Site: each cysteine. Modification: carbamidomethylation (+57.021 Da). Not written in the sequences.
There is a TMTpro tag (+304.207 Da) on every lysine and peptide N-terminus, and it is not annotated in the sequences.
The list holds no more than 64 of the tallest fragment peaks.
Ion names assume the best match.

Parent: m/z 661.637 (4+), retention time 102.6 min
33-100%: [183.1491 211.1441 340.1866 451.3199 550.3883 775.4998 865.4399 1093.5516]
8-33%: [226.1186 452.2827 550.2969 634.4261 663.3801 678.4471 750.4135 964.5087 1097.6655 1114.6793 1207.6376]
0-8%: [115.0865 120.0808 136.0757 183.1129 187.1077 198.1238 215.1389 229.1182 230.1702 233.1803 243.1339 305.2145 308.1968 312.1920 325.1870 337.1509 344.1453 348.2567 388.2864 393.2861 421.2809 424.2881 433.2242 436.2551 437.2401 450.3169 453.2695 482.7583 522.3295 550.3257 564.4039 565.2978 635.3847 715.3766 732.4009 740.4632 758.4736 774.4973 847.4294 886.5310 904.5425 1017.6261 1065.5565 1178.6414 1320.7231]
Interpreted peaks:
ion	m/z
y1	451.3199
y2	550.3883
y3	678.4471
y4	775.4998
y5	904.5425
y6	1017.6261
y7	1114.6793
b1	436.2551
b2	550.2969
b3	663.3801
b4	750.4135
b5	865.4399
b6	964.5087
b7	1093.5516
y4-NH3	758.4736
y5-H2O	886.5310
b4-H2O	732.4009
b5-H2O	847.4294
a3	635.3847
a7	1065.5565
internal IP-CO	183.1491
internal PQ-CO	198.1238
internal IP	211.1441
internal EL-CO	215.1389
internal PQ	226.1186
internal VE	229.1182
internal EL	243.1339
internal PLP	308.1968
internal PQV	325.1870
internal PLE	340.1866
internal DVE	344.1453
internal IPLP	421.2809
internal PLEP	437.2401
internal ELIP	453.2695
internal PLPLE	550.3257
internal PLEPQ	565.2978
cleaved tag	305.2145
Possible sequences: {"MNLSDVELIPLPLEPQVK": 0.99}
Theoretical neutral mass: 2642.5214 Da; Bond coverage: 14 of 17; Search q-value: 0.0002; From protein: Phosphatidylinositol 3-kinase catalytic subunit type 3 (Pik3c3, O88763); Location: 583-600; Observed mass: 2642.519 Da; Residues the ladder does not order: L8-L11

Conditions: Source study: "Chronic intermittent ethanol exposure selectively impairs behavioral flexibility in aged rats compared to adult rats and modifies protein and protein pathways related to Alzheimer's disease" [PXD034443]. The specimen is from Rattus norvegicus. Experimental condition: material: hippocampus; time: aged (70 weeks old at start); tmt mix: ethanol gavage and water gavage rats; fraction: 8. Digestion protease: trypsin. Analysis was carried out on Q Exactive HF.